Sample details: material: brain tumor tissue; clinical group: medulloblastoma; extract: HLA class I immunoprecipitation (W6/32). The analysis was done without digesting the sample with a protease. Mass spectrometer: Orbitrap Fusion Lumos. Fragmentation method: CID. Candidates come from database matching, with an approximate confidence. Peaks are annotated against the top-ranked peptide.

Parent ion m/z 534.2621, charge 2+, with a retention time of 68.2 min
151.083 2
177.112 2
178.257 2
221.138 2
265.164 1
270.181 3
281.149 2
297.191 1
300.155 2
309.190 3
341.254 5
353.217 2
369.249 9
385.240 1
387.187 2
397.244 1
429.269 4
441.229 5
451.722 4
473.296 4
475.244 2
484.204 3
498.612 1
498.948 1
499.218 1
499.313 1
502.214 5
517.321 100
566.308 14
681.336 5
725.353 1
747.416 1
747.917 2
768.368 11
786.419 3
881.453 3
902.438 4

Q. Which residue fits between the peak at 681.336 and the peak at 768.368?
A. The residue mass of serine (S) is 87.032, which matches the gap of 87.032.

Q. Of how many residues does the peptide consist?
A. Its length is 9 residues.

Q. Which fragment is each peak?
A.
566.308 → y4
681.336 → y5
768.368 → y6
881.453 → y7
441.229 → y7^2
300.155 → b3
387.187 → b4
502.214 → b5
902.438 → b8
451.722 → b8^2
484.204 → b5-H2O

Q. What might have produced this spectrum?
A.
1) GEISDPFRF (99%)

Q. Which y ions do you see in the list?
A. y4, y5, y6 and y7.

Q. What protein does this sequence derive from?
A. ATP-binding cassette sub-family C member 3 (ABCC3, O15438), residues 163 to 171.

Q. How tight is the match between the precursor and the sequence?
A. Calculated m/z 534.2615 implies an error of +1.2 ppm.

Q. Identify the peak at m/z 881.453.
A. The peak at m/z 881.453 is the ion y7, which here means the last 7 residues (ISDPFRF), charge 1+.